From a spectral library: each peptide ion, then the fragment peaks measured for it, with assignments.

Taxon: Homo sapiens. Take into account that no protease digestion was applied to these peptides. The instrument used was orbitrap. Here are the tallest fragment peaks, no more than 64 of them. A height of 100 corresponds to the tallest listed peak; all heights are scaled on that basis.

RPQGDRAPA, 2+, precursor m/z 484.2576
<peaks>
70.065   9 imm. P
84.081   9
110.071   2
129.102   12
157.108   2
187.108   5 y2
220.004   1
226.155   2
414.246   2 y4
475.258   3 prec-H2O^2+
554.267   2 b5
710.365   5 b6
764.377   4 b7-NH3
781.400   2 b7
811.400   3 y8
896.472   7
908.449   4
950.482   15
967.505   100 prec
</peaks>
Match confidence: 99%

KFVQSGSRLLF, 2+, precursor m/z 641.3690
<peaks>
101.108   8 a1
102.055   7
120.081   30 imm. F
128.107   7
129.065   3
129.102   68
136.075   72
165.054   16
166.086   5 y1
170.060   4
173.128   20
182.081   41
183.112   15
183.149   8
197.128   3
201.123   13
203.102   6
213.087   3
218.486   3
219.149   6
223.107   10
231.096   8
231.149   9
251.102   8
259.092   5
259.122   9
259.143   5 b2-NH3
269.112   15
276.171   8 b2
299.140   4
312.156   10
329.150   4
357.226   6 b3-H2O
360.139   3
375.239   8 b3
445.744   3 b8^2+
544.830   3
632.855   4 prec-NH3^2+
660.350   6
688.341   19
692.406   9 y6
779.439   52 y7
823.440   100
840.418   4
851.407   33
890.471   15 b8
900.462   4
907.495   61 y8
952.484   13
953.497   15
986.477   18
988.566   4 y9-H2O
1003.572   6 b9
1006.565   90 y9
1014.471   12
1073.518   3
1081.525   20
1101.518   6
1116.650   14 b10
1134.664   6
1153.640   40 y10
1154.612   16
1182.576   13
1281.746   89
</peaks>
Match confidence: 99%

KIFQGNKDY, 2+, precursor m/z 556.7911
<peaks>
84.045   5 imm. Q-NH3
84.081   91 imm. K-NH3
86.097   15 imm. L/I
86.127   1
87.056   7 imm. N
88.040   5 imm. D
101.071   4 imm. Q
101.107   5 a1
102.055   2
104.053   9
106.050   2
110.071   17
115.087   1
120.081   16 imm. F
129.102   100
136.076   25 imm. Y
146.062   1
165.055   7
173.129   2
182.081   16 y1
183.149   3
186.123   2
191.083   2
197.164   8
199.107   2
202.081   4
212.139   2
214.191   2 a2
219.388   3
224.175   3 b2-H2O
226.118   7
231.149   2
237.133   2
240.133   3
242.185   3 b2
251.102   2
276.132   2
283.139   3
297.107   6 y2
300.168   2 internal GNK
347.166   1
397.177   1
415.192   2 internal GNKD
425.205   2 y3
427.278   4
432.137   2
451.303   3
475.257   2
522.218   4 y4-NH3
526.223   2
548.277   3 prec-NH3^2+
596.265   6 y5
672.306   3
688.379   2 b6
690.315   2
701.406   2
706.307   2 y6-H2O
707.300   5 y6-NH3
854.362   2 y7-NH3
871.390   16 y7
914.478   4 b8-NH3
931.496   14 b8
984.468   2 y8
1112.584   22
</peaks>
Match confidence: 99%